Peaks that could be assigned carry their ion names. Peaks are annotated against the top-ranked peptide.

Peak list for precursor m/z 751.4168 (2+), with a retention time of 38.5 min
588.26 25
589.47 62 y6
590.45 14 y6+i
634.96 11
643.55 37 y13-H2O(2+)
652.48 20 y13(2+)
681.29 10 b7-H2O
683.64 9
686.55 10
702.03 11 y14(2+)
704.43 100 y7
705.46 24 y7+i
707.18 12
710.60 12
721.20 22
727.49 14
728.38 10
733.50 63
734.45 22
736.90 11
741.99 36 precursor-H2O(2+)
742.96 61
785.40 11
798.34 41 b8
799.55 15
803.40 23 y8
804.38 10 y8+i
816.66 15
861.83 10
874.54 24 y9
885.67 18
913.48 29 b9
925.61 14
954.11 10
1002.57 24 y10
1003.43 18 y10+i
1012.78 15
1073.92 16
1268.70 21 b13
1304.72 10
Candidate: VVETAQAVDGKAVSK
Estimated confidence: confident
Other contenders: none close
Mods: none
Formula: C64H112N18O23
Mass error: +2.8 ppm
Matched intensity: 55%
Precursor neutral mass: 1500.819 Da

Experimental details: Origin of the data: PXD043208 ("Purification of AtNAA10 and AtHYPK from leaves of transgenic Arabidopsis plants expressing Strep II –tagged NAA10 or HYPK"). Species sampled: Arabidopsis thaliana. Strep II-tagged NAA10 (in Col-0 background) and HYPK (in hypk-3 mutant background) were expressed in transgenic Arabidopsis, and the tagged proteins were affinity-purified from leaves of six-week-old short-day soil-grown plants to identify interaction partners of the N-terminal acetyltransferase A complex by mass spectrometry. Experimental condition: material: leaf; time: 6 weeks after germination; medium: soil, short-day; extract: Strep-Tactin XT affinity pull-down eluate. The digesting enzyme was trypsin. Which instrument and fragmentation? Q Exactive HF and CID. The fragment scans are low resolution (about ±0.5 m/z).